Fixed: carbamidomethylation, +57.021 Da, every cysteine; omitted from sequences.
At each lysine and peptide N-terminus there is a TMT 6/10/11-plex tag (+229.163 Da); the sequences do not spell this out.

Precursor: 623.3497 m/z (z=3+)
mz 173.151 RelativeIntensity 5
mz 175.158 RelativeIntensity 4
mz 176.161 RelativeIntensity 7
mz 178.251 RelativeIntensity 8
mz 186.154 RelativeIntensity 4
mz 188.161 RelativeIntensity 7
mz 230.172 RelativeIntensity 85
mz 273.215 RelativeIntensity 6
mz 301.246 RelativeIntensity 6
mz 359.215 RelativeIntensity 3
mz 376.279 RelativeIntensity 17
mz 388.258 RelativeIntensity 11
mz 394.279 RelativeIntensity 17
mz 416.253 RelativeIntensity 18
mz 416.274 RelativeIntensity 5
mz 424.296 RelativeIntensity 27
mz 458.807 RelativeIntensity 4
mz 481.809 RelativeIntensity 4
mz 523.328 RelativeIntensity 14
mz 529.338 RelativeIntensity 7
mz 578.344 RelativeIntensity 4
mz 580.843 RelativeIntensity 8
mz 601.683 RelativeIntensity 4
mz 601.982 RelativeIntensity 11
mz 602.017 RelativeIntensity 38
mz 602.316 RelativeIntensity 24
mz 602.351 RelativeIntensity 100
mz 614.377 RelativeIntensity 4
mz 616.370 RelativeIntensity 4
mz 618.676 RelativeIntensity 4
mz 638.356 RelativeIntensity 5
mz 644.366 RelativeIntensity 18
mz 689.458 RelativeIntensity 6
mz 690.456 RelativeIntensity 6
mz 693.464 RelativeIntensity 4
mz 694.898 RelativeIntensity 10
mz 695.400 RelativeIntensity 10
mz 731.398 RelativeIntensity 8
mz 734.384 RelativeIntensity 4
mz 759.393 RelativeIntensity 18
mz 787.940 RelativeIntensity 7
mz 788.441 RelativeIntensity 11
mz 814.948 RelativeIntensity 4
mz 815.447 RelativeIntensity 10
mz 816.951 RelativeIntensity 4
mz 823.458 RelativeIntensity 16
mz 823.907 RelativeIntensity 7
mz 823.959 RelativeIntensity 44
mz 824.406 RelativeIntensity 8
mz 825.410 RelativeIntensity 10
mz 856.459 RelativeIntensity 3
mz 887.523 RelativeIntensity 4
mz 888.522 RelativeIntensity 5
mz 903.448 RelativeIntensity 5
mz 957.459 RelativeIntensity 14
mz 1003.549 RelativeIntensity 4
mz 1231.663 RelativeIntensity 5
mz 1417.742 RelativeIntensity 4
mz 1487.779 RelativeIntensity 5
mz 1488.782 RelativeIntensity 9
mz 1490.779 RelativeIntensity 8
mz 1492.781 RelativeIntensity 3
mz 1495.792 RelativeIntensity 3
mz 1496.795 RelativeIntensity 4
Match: WLDDM(ox)DNKK
Estimated confidence: 99%
Lower-ranked matches: none close
Theoretical neutral mass: 1867.0118 Da; Precursor mass error: +8.3 ppm; Matched intensity: 36%; Bond coverage: 7 of 8; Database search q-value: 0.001; Residues whose order the peaks leave open: N7-K8
Annotated peaks: 230.17 intact tag, 602.02 parent-64^3+, 424.30 y3^2+, 416.25 b1, 759.39 b4, 644.37 b3, 376.28 y1, 957.46 b6-64, 388.26 a1, 731.40 a4, 529.34 b2, 481.81 y4^2+, 616.37 a3

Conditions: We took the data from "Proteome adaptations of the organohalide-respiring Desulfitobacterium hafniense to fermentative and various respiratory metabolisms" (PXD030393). Sample origin: Desulfitobacterium hafniense DCB-2. The sample: strain: DCB-2; material: cells; extract: OFF-Gel peptide fraction; fraction: 02. Protein cleavage by trypsin. Precursors were fragmented using HCD; instrument: Orbitrap Fusion Lumos.